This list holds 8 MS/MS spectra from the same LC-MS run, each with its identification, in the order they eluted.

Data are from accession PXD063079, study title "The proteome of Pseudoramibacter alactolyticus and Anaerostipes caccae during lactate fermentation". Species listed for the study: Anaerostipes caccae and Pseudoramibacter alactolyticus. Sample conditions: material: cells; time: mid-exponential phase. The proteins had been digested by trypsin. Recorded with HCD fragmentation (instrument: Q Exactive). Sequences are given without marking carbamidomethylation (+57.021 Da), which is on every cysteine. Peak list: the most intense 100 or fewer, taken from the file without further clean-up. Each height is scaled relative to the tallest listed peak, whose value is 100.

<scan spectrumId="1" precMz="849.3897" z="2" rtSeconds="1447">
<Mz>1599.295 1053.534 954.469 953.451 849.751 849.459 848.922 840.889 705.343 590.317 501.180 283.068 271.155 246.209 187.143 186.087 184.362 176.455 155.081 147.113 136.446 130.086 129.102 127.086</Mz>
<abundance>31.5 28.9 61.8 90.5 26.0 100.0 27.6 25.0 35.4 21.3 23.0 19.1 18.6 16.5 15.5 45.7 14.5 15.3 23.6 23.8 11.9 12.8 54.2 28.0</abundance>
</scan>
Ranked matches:
#1 NATDDQVTFDAAEATK via the M+1 peak [probable, 90%]
Mods: none
Monoisotopic mass: 1695.7588 Da
Intensity explained: 37%
Backbone bonds with an ion: 5 of 15
Observed mass: 1696.765 Da (M+1 peak)
Peak assignments: y1-H2O 129.102, y1-NH3 130.086, y1 147.113, b2 186.087, y6 590.317, y7 705.343, y9 953.451

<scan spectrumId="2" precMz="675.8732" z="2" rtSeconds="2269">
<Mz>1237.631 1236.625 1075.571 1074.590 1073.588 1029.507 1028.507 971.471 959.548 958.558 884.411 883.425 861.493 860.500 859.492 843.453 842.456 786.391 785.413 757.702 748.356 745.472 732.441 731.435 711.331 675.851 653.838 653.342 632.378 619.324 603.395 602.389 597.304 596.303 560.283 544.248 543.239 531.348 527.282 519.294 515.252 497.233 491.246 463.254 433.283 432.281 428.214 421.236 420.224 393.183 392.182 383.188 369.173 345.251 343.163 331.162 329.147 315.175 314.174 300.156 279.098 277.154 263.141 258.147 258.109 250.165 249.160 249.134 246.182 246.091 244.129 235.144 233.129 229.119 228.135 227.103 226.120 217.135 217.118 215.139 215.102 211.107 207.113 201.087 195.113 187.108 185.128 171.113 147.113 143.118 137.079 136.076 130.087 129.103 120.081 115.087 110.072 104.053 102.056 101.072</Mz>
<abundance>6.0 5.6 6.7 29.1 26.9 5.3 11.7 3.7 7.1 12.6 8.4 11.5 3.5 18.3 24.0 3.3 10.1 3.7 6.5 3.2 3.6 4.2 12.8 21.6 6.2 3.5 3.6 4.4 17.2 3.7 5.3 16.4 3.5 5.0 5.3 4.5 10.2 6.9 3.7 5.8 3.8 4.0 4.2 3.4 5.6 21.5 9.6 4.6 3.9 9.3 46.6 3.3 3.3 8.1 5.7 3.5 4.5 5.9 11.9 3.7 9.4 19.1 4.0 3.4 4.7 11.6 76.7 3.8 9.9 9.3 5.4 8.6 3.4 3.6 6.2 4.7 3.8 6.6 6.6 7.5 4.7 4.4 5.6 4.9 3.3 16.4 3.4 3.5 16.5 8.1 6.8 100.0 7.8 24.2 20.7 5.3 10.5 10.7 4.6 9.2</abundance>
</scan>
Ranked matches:
#1 LYDVQEAVSVVK via the M+1 peak [secure, 99%]
Mods: none
Monoisotopic mass: 1348.7238 Da
Intensity explained: 67%
Backbone bonds with an ion: 10 of 11
Observed mass: 1349.732 Da (M+1 peak)
Peak assignments: immonium Q 101.072, immonium E 102.056, y1-H2O 129.103, y1-NH3 130.087, immonium Y 136.076, immonium Y 13C 137.079, int AV-CO 143.118, y1 147.113, int AV 171.113, int VS 187.108, int EA 201.087, int DV 215.102, int VQ 228.135, y2 246.182, a2 249.160, a2 13C 250.165, int QE 258.109, int AVS 258.147, b2 277.154, int YD 279.098, int EAV 300.156, int QEA 329.147, int DVQ 343.163, y3 345.251, b3 392.182, b3 13C 393.183, y8-H2O 2+ 421.236, int VQEA 428.214, y4 432.281, y4 13C 433.283, a4 463.254, b4 491.246, y5 531.348, y6 602.389, y6 13C 603.395, y7 731.435, y7 13C 732.441, b6 748.356, y8-NH3 842.456, y8-NH3 13C 843.453, y8 859.492, y8 13C 860.500, y9 958.558, y10 1073.588, y10 13C 1074.590

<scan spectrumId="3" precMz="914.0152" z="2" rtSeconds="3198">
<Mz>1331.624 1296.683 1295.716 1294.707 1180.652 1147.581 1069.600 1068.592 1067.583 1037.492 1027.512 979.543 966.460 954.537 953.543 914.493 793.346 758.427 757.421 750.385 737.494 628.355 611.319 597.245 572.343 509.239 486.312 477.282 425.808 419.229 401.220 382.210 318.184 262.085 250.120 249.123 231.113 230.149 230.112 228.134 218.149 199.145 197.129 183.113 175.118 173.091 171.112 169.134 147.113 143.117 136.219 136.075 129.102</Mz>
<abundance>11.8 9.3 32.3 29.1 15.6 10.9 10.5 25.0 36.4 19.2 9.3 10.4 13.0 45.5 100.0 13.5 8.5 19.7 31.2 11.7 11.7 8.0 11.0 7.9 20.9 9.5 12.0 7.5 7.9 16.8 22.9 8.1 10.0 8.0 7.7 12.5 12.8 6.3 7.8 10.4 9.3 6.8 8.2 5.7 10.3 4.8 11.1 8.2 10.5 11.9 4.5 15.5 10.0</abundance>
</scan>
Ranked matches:
#1 GIFTINLNPVGQSGPLAK via the M+1 peak [secure, 99%]
Mods: none
Monoisotopic mass: 1825.0098 Da
Intensity explained: 62%
Backbone bonds with an ion: 11 of 17
Observed mass: 1826.016 Da (M+1 peak)
Peak assignments: y1-H2O 129.102, a2 143.117, y1 147.113, int PV-CO 169.134, b2 171.112, int PV 197.129, y2 218.149, int IN 228.134, int FT-H2O 231.113, int FT 249.123, b3 318.184, int PVGQ 382.210, b4-H2O 401.220, b4 419.229, y10 2+ 477.282, y6 572.343, b6-H2O 628.355, y8 757.421, y8 13C 758.427, y10 953.543, y11 1067.583, y11 13C 1068.592, y11 13C2 1069.600, y12 1180.652, y13 1294.707, y13 13C 1295.716

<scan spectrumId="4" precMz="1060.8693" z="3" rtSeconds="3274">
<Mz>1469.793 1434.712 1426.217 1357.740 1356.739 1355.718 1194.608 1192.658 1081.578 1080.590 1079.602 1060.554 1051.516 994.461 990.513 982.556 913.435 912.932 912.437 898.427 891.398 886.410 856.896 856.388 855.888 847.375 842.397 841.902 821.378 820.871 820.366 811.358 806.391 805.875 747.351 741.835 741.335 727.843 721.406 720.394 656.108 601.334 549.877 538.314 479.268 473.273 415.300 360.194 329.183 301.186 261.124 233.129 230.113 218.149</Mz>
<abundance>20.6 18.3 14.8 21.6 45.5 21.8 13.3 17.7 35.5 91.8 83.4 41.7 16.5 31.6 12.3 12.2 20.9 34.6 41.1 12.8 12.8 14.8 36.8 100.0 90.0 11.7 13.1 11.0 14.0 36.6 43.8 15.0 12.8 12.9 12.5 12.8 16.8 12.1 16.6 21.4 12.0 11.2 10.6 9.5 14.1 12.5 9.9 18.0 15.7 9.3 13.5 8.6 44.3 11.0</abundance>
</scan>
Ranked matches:
#1 TGAVFDTGHITHGCANAIYLPYVIQFNAK via the M+2 peak [probable, 90%]
Mods: only the fixed ones
Monoisotopic mass: 3177.5706 Da
Intensity explained: 57%
Backbone bonds with an ion: 11 of 28
Observed mass: 3179.586 Da (M+2 peak)
Peak assignments: y2 218.149, b3 230.113, int PY-CO 233.129, int PY 261.124, a4 301.186, b4 329.183, int PYV 360.194, int LPYV 473.273, y4 479.268, int PYVIQ 601.334, y6 720.394, b16-H2O 2+ 811.358, b16 2+ 820.366, b16 2+ 13C 820.871, b16 2+ 13C2 821.378, b17-NH3 2+ 847.375, b17 2+ 855.888, b17 2+ 13C 856.388, b17 2+ 13C2 856.896, b9 886.410, b18 2+ 912.437, b18 2+ 13C 912.932, b18 2+ 13C2 913.435, y9 1079.602, y10 1192.658, y11 1355.718

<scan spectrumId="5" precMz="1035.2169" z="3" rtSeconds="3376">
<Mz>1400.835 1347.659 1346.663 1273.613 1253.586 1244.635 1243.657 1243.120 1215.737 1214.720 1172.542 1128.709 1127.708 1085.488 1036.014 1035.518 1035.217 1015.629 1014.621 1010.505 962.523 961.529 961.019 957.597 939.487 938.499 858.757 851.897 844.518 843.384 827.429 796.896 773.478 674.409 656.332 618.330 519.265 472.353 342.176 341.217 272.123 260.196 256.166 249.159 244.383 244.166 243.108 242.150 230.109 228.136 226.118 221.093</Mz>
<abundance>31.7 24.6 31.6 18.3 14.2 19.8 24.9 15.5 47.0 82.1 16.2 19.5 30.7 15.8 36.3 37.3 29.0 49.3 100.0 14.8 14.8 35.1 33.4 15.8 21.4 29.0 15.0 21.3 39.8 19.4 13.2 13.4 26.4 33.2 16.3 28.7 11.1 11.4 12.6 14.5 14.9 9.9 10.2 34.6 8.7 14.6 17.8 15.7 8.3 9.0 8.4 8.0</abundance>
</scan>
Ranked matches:
#1 YLQNVYSNHQVNNQSVSIGLAVSDVILK via the M+1 peak [probable, 85%]
#2 none of these [outside chance, 15%]
Mods: none
Monoisotopic mass: 3101.6146 Da
Intensity explained: 56%
Backbone bonds with an ion: 13 of 27
Observed mass: 3102.629 Da (M+1 peak)
Peak assignments: int QV 228.136, int LQ 242.150, int QN 243.108, a2 249.159, y2 260.196, int GLAV 341.217, int QNV 342.176, y4 472.353, b4 519.265, b5 618.330, y6 674.409, y7 773.478, b14-NH3 2+ 843.384, y8 844.518, b14 2+ 851.897, y9 957.597, y10 1014.621, y10 13C 1015.629, y11 1127.708, y11 13C 1128.709, y12 1214.720, b11 1346.663, b11 13C 1347.659, y14 1400.835

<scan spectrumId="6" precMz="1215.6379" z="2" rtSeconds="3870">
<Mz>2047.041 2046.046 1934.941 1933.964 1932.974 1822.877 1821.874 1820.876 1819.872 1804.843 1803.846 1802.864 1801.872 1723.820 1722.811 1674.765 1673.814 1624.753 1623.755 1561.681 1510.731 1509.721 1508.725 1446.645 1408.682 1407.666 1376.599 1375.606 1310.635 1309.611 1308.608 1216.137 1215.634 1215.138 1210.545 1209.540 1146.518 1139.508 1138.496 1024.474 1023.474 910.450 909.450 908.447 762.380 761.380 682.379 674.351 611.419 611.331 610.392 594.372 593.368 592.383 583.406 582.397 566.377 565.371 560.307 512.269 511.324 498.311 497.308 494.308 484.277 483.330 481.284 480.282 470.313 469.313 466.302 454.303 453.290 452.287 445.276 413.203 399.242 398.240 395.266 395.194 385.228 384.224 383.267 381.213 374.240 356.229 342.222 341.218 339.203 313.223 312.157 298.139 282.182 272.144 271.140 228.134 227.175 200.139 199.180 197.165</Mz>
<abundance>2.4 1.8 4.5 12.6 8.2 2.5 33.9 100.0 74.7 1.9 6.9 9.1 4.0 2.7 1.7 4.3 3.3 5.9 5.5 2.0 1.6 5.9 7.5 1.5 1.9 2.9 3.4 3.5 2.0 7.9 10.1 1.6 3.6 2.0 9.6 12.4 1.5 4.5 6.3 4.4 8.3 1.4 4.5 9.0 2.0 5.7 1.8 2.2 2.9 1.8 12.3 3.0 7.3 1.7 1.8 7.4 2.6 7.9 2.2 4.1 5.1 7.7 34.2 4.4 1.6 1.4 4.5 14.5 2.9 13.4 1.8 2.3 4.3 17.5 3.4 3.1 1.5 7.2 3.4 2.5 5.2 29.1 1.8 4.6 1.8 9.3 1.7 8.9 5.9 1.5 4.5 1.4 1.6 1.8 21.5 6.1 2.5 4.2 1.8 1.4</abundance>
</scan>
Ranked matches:
#1 GVNLLIPVDTVVADDFSNDANIK via the M+1 peak [secure, 99%]
Mods: none
Monoisotopic mass: 2428.2486 Da
Intensity explained: 81%
Backbone bonds with an ion: 18 of 22
Observed mass: 2429.261 Da (M+1 peak)
Peak assignments: int LL-CO 199.180, int NL-CO 200.139, int LL 227.175, int NL 228.134, b3 271.140, b3 13C 272.144, int PVD 312.157, int NLL 341.218, int NLL 13C 342.222, y3-H2O 356.229, y3 374.240, b4 384.224, b4 13C 385.228, int PVDT 413.203, y4 445.276, int NLLI 454.303, a5 469.313, a5 13C 470.313, b5-NH3 480.282, b5-NH3 13C 481.284, b5 497.308, b5 13C 498.311, int PVDTV 512.269, y5 560.307, a6 582.397, a6 13C 583.406, b6-H2O 592.383, b6-NH3 593.368, b6-NH3 13C 594.372, b6 610.392, y6 674.351, y7 761.380, y7 13C 762.380, y8 908.447, y8 13C 909.450, y8 13C2 910.450, y9 1023.474, y9 13C 1024.474, y10 1138.496, y10 13C 1139.508, y11 1209.540, y11 13C 1210.545, p 2+ 1215.138, p 2+ 13C 1215.634, p 2+ 13C2 1216.137, y12 1308.608, y12 13C 1309.611, y13 1407.666, y13 13C 1408.682, y14 1508.725, y14 13C 1509.721, y14 13C2 1510.731, y15 1623.755, y15 13C 1624.753, y16 1722.811, y16 13C 1723.820, y17-H2O 1801.872, y17-H2O 13C 1802.864, y17 1819.872, y17 13C 1820.876, y17 13C2 1821.874, y17 13C3 1822.877, y19 2046.046, y19 13C 2047.041

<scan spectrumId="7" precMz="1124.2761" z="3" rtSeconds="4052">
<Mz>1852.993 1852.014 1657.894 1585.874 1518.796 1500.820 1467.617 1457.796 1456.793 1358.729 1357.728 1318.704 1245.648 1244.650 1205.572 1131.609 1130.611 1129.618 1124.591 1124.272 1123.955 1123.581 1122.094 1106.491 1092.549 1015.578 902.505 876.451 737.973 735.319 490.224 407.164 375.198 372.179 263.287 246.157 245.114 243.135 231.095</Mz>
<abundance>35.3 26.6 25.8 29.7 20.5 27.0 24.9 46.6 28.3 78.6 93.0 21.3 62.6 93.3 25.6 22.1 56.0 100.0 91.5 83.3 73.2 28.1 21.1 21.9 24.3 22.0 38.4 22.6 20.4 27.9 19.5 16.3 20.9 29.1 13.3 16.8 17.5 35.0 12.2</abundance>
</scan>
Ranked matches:
#1 LEEAYENKEVLKAPVAQVLDGGLSVIIDEAR via the M+2 peak [secure, 98%]
Mods: none
Monoisotopic mass: 3367.7875 Da
Intensity explained: 55%
Backbone bonds with an ion: 15 of 30
Observed mass: 3369.806 Da (M+2 peak)
Peak assignments: b2 243.135, y2 246.157, b3 372.179, y3 375.198, y4 490.224, b6 735.319, y8 902.505, y9 1015.578, b9 1106.491, y11 1129.618, b10 1205.572, y12 1244.650, y12 13C 1245.648, b25-NH3 2+ 1318.704, y13 1357.728, y13 13C 1358.729, y14 1456.793, y14 13C 1457.796, y18 1852.014

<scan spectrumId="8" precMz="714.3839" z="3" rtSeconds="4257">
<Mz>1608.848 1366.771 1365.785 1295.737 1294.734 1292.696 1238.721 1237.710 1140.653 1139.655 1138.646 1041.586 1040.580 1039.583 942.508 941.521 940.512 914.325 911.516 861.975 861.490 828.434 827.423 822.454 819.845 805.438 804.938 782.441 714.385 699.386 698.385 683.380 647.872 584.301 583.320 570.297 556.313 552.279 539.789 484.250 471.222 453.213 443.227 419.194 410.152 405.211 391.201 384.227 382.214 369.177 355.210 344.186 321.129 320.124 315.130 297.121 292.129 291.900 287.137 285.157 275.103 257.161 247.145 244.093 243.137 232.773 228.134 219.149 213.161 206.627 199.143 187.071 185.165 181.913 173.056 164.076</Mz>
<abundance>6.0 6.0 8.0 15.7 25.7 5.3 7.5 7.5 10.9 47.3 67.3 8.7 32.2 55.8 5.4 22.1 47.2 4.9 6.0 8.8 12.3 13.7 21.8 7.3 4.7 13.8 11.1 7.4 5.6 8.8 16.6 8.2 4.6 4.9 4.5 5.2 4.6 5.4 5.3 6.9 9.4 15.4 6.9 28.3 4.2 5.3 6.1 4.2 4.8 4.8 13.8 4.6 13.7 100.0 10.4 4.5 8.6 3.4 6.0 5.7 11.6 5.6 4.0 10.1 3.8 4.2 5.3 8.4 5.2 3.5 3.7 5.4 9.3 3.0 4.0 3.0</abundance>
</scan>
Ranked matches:
#1 DGFVIGEGAGVVVLETLEHAK via the M+1 peak [secure, 99%]
Mods: none
Monoisotopic mass: 2139.1212 Da
Intensity explained: 79%
Backbone bonds with an ion: 14 of 20
Observed mass: 2140.130 Da (M+1 peak)
Peak assignments: b2 173.056, int VI-CO 185.165, int GE 187.071, int VV 199.143, int VI 213.161, int FV-CO 219.149, int AGV 228.134, int GEG 244.093, int FV 247.145, int GAGV 285.157, a3 292.129, int GEGA 315.130, b3 320.124, b3 13C 321.129, y3 355.210, a4 391.201, y7-H2O 2+ 405.211, b4 419.194, y4 484.250, y12 2+ 647.872, y13 2+ 683.380, y6 698.385, y6 13C 699.386, y16 2+ 804.938, y16 2+ 13C 805.438, y7 827.423, y7 13C 828.434, y17 2+ 861.490, y8 940.512, y8 13C 941.521, y9 1039.583, y9 13C 1040.580, y9 13C2 1041.586, y10 1138.646, y10 13C 1139.655, y10 13C2 1140.653, y11 1237.710, y11 13C 1238.721, y12 1294.734, y12 13C 1295.737, y13 1365.785, y16 1608.848